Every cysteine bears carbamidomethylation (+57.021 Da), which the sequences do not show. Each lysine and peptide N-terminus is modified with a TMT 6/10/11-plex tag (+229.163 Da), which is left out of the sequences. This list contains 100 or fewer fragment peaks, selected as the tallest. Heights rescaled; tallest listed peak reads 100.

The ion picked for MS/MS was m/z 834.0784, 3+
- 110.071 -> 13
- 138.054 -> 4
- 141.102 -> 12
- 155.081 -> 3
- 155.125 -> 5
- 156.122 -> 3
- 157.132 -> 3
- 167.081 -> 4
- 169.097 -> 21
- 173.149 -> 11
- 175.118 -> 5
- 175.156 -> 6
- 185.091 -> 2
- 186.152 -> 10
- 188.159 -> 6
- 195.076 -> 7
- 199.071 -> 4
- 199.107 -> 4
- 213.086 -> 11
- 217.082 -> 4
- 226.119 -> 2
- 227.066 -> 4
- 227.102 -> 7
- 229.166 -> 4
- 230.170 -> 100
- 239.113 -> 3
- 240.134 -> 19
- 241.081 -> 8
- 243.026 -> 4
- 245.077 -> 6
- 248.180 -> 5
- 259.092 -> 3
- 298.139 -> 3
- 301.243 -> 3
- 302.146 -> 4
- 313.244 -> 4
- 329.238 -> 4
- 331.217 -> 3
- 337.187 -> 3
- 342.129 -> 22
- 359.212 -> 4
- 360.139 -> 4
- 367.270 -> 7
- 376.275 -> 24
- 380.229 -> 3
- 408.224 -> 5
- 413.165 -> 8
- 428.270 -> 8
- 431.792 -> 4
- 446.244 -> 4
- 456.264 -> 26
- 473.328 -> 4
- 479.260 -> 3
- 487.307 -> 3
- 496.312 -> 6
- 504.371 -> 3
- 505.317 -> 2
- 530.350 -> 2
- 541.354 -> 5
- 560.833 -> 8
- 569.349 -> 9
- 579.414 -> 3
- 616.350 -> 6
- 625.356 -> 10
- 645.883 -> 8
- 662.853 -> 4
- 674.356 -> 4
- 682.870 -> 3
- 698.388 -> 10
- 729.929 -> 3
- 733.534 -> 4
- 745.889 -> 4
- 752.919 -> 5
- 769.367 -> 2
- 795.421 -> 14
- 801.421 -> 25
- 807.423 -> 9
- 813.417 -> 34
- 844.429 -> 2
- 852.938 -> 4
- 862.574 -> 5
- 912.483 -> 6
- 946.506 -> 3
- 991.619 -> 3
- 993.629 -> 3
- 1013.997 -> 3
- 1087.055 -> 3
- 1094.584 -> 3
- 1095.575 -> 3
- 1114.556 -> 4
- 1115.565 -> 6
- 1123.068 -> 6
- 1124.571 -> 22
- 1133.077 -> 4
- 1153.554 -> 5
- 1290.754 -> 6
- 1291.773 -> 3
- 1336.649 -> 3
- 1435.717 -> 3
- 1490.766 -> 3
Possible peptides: {"PEIEDVGS[+79.9663]DEEEEKK": "99%"}
PTMs: phosphorylation on S8; Elemental formula: C95[13C]12H174N20[15N]3O42P; Precursor error: -4.2 ppm; Explained intensity: 44%; Observed mass: 2499.213 Da
Peak assignments: whole tag (230.170), y2(2+) (367.270), y1 (376.275), a2 (428.270), y3(2+) (431.792), b2 (456.264), y4-H2O(2+) (487.307), y4(2+) (496.312), a3 (541.354), y5(2+) (560.833), b3 (569.349), y6-H2O(2+) (616.350), y6(2+) (625.356), y7-NH3(2+) (674.356), y7(2+) (682.870), b4 (698.388), y2 (733.534), y9-H3PO4(2+) (745.889), p-H3PO4(3+) (801.421), b5 (813.417), y11-H3PO4(2+) (852.938), y3 (862.574), b6 (912.483), y4 (991.619), b14-H3PO4(2+) (1013.997), b9-H3PO4 (1153.554), y9-H3PO4 (1490.766)

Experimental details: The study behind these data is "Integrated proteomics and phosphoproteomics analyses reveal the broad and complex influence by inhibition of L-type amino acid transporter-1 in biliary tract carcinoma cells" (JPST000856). Biological source: Homo sapiens. Experimental condition: strain: HuCCT1; material: biliary tract cancer cells; extract: IMAC phosphopeptide enrichment. Enzyme: trypsin. Analysis was carried out on Q Exactive.